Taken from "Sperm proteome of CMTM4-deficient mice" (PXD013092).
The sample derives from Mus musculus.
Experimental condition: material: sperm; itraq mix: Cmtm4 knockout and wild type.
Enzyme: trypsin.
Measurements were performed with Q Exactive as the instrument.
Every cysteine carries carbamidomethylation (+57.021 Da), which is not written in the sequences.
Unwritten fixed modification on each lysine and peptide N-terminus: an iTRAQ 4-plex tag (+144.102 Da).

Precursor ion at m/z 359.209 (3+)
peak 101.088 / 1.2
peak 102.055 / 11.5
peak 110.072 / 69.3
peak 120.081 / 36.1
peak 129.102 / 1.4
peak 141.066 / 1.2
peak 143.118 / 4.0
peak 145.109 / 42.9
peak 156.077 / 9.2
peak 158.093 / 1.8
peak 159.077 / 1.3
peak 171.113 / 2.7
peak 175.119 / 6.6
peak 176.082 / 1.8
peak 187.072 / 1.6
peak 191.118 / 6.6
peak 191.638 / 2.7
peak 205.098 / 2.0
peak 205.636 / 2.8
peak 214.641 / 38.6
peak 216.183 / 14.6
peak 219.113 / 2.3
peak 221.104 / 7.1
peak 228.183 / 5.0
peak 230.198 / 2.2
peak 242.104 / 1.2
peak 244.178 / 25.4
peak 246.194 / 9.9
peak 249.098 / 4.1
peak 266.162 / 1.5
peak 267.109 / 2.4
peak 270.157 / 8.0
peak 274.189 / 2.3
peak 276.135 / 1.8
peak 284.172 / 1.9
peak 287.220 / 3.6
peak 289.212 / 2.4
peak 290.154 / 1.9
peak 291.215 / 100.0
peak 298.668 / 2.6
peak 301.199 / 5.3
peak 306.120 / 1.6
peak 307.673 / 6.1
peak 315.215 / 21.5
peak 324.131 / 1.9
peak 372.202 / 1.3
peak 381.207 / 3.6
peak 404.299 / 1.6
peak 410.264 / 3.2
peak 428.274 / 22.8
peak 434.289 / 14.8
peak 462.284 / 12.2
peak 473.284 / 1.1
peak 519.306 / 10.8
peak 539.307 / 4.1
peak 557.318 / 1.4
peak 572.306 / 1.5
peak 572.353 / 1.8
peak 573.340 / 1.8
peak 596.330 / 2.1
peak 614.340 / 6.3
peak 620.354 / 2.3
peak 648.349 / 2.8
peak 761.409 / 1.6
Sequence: VAFGEHK [99%]
Theoretical neutral mass: 1074.6066 Da; Share of listed intensity explained: 86%; Cleavages seen: 6 of 6; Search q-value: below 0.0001
Annotated peaks:
291.215: y1+
110.072: imm(H)
145.109: whole tag
214.641: y2++
120.081: imm(F)
244.178: b1+
428.274: y2+
315.215: b2+
434.289: a3+
216.183: a1+
462.284: b3+
102.055: imm(E)
519.306: b4+
270.157: y3-H2O++
191.118: internal-AF-CO
614.340: y4+
307.673: y4++
249.098: internal-EH-H2O
539.307: y3-H2O+
381.207: y5++
287.220: a2+
410.264: y2-H2O+
648.349: b5+
298.668: y4-H2O++
267.109: internal-EH
274.189: y1-NH3+
219.113: internal-AF
620.354: a5+
596.330: y4-H2O+
205.098: internal-FG
324.131: internal-GEH
276.135: internal-AFG
761.409: y5+
306.120: internal-GEH-H2O
187.072: internal-GE
557.318: y3+
372.202: y5-H2O++
159.077: internal-GE-CO